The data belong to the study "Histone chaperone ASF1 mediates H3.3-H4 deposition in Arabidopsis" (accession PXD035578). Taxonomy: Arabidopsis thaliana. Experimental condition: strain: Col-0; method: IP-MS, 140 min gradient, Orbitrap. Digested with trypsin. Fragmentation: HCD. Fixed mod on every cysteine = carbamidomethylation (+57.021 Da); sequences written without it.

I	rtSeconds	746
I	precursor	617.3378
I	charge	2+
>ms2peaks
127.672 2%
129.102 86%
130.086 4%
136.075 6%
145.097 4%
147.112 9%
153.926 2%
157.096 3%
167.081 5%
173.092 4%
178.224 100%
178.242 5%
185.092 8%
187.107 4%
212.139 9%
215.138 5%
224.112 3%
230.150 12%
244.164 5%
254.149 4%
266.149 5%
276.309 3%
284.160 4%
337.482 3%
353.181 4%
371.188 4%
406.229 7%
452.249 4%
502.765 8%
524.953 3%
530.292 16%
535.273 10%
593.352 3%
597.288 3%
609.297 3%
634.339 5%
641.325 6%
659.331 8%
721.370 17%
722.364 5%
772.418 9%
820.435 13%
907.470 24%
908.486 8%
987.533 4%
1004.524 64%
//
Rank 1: TKPSVSVESTAK, 0.99
Modifications: none; Explained intensity: 53%; Cleavages seen: 8 of 11; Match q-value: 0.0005; Measured neutral mass: 1232.661 Da
Marked peaks: {"y1 +K": 147.112, "y4 +STA": 406.229, "y5 +E": 535.273, "y6 +V": 634.339, "y7 +S": 721.370, "y8 +V": 820.435, "y9 +S": 907.470, "y10 +P": 1004.524, "y10^2": 502.765, "b2 +TK": 230.150, "y1-H2O": 129.102, "y1-NH3": 130.086, "b2-H2O": 212.139, "internal PSV-H2O": 266.149, "internal PSV": 284.160}